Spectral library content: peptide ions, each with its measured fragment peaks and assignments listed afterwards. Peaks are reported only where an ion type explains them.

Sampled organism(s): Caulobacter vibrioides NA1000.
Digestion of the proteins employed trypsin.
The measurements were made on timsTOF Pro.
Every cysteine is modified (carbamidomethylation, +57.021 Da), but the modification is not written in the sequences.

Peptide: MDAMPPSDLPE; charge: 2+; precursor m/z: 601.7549
    [247.075,33] (b2)
    [318.106,60] (b3)
    [528.199,32] (b5-18)
    [657.304,40] (y6)
    [754.364,100] (y7)
    [958.385,17] (b9)
    [959.380,19] (b9 M+1)
Reliability: 0.99

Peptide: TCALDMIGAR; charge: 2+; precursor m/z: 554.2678
    [232.074,6] (int. CA)
    [262.085,8] (b2)
    [333.120,22] (b3)
    [416.259,3] (y4)
    [495.237,7] (y9-17(2+))
    [503.739,7] (y9(2+))
    [545.764,7] (p-17(2+))
    [547.298,6] (y5)
    [662.329,78] (y6)
    [775.409,40] (y7)
    [805.362,2] (b7)
    [846.450,100] (y8)
    [862.366,2] (b8)
    [1006.464,6] (y9)
    [1107.525,13] (p)
Reliability: 0.99

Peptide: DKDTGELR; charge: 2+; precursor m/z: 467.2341
    [226.118,4] (b2-18)
    [244.130,9] (b2)
    [271.173,9] (y2-17)
    [288.202,11] (y2)
    [341.141,9] (b3-18)
    [342.124,4] (b3-17)
    [359.152,13] (b3)
    [442.189,2] (b4-18)
    [474.263,16] (y4)
    [557.301,2] (y5-18)
    [575.312,74] (y5)
    [646.261,3] (b6)
    [672.322,12] (y6-18)
    [690.340,100] (y6)
    [818.437,40] (y7)
    [933.463,30] (p)
Reliability: 0.99

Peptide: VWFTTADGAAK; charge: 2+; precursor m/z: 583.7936
    [346.211,9] (y4)
    [415.216,8] (b3-18)
    [532.270,15] (y6)
    [617.306,8] (b5-18)
    [633.317,44] (y7)
    [734.371,43] (y8)
    [863.423,7] (y9-18)
    [881.433,100] (y9)
Reliability: 0.99